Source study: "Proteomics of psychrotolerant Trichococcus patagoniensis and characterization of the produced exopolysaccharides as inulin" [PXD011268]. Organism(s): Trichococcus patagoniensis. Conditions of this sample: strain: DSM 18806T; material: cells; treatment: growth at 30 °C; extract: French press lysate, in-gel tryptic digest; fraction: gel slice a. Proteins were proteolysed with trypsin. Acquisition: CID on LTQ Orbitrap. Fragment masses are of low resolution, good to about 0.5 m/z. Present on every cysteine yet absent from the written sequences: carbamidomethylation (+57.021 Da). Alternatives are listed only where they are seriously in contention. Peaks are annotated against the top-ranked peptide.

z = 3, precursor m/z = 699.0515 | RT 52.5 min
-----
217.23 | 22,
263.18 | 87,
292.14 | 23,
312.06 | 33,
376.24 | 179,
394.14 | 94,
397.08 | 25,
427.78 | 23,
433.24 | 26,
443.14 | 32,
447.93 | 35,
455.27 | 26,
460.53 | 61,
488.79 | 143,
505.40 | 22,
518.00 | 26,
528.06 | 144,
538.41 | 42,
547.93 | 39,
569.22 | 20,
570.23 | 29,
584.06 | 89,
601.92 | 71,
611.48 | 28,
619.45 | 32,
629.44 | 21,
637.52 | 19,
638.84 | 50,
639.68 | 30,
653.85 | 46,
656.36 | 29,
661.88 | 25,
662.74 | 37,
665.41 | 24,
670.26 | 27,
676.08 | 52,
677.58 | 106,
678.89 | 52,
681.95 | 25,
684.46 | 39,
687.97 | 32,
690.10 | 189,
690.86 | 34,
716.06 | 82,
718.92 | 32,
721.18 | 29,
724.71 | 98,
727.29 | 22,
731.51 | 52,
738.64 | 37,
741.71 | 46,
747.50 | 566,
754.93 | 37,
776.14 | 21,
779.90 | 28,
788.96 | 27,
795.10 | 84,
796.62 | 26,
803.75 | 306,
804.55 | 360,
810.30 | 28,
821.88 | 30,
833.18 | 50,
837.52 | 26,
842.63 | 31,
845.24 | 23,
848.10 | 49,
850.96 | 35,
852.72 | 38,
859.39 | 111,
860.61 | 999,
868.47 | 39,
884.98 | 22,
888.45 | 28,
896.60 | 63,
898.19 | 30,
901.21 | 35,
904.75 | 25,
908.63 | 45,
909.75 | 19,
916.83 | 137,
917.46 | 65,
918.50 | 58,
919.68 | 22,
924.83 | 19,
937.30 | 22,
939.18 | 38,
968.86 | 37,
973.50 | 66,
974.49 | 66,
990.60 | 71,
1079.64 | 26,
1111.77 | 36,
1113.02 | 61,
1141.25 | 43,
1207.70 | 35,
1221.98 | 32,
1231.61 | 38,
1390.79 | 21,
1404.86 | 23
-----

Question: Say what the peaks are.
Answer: 312.06 [y2 +HR], 637.52 [y5 +LIV], 724.71 [y6 +S], 837.52 [y7 +L], 908.63 [y8 +A], 661.88 [y12++], 690.10 [y13++ +G], 747.50 [y14++ +N], 803.75 [y15++ +L], 860.61 [y16++ +L], 916.83 [y17++ +I], 263.18 [b2 +M(ox)D], 376.24 [b3 +I], 973.50 [b9], 394.14 [y3-NH3], 795.10 [y15-H2O++], 528.06 [b10-H2O++], 677.58 [b13-H2O++], 909.75 [y8 iso1]

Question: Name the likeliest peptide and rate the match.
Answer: M(ox)DILLNGEAVDALSLIVHR (99%)

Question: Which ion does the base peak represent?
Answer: That peak, m/z 860.61, is y16++: the last 16 residues (LLNGEAVDALSLIVHR), charge 2+.

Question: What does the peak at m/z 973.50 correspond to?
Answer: The peak at m/z 973.50 belongs to b9, i.e. the first 9 residues (MDILLNGEA), charge 1+.

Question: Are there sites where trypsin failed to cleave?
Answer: None present.

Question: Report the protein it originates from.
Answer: Elongation factor 4 (lepA, A0A2T5ILN8), residues 493 to 511.